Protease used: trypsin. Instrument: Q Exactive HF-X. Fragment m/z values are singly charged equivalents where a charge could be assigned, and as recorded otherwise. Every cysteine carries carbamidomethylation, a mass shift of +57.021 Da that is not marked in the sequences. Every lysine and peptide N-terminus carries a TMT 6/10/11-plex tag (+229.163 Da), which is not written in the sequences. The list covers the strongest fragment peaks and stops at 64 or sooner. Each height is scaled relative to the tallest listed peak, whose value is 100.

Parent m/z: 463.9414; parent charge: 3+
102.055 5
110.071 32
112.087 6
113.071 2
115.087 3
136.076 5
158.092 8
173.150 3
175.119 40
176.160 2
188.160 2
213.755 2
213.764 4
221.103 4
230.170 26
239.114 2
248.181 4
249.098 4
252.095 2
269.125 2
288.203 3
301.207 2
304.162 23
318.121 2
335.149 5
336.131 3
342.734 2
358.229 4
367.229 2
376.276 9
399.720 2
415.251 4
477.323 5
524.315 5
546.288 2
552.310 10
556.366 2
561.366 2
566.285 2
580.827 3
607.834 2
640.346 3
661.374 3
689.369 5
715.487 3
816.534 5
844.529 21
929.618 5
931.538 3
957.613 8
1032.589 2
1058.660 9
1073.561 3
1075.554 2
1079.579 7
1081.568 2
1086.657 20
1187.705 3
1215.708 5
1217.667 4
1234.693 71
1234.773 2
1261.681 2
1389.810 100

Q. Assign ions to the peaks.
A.
175.119  y1
304.162  y2
546.288  y4
1032.589  y6
358.229  b1
715.487  b2
844.529  b3
957.613  b4
1086.657  b5
1215.708  b6
158.092  y1-NH3
816.534  a3
929.618  a4
1058.660  a5
1187.705  a6
1389.810  precursor
102.055  imm(E)
112.087  imm(R-NH3)
230.170  tag ion

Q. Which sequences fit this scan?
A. QKEIEER
Est. probability: 95%

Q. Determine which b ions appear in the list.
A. b1, b2, b3, b4, b5 and b6.

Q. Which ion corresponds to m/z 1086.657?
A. Ion: b5. m/z: 1086.657. Corresponds to the first 5 residues (QKEIE), charge 1+.